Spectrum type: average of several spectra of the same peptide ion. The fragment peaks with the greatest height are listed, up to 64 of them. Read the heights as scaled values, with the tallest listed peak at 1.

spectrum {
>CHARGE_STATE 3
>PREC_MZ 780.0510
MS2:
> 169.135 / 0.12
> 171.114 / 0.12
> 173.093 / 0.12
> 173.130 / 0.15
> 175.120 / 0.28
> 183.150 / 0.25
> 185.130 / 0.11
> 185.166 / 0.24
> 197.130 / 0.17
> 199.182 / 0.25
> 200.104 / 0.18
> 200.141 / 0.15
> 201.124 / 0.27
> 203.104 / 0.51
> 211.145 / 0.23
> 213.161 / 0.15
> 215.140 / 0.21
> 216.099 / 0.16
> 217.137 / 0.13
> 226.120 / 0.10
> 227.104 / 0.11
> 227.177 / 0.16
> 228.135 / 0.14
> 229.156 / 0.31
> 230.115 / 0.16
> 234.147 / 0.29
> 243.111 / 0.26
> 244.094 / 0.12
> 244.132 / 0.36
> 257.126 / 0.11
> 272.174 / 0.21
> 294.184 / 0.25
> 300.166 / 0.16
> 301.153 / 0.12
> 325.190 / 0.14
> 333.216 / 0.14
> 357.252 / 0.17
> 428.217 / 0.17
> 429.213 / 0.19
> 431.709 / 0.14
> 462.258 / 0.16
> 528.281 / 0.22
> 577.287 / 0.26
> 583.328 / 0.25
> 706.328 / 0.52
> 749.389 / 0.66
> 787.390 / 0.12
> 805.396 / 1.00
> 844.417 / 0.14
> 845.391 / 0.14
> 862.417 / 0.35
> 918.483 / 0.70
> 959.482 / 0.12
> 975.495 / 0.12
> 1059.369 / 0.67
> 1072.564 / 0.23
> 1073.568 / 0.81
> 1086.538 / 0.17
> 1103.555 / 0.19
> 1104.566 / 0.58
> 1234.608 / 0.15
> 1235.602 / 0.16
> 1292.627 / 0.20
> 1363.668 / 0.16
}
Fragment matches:
234.147	y2 +SK
333.216	y3 +V
462.258	y4 +E
577.287	y5 +D
706.328	y6 +E
918.483	y8 +LV
1104.566	y9 +W
1235.602	y10 +M
1292.627	y11 +G
1363.668	y12 +A
173.093	b2 +TA
301.153	b3 +Q
429.213	b4 +Q
528.281	b5 +V
805.396	b7 +YN
862.417	b8 +G
975.495	b9 +L
1103.555	b11 +AG
1234.608	b12 +M
845.391	b8-NH3
1086.538	b11-NH3
Proposed sequence: TAQQVYNGLAGMWLVEDEVSK
Posterior probability: 99%
Modified residues: none | Calculated monoisotopic mass: 2337.1311 Da | Share of listed intensity explained: 38% | Protein match: Cell division protein FtsP (ftsP, P26648) | Order not shown by the fragments: T1-A2, Y6-N7, L14-V15, S20-K21

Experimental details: The analysed material came from Escherichia coli. Fragmentation mode: HCD.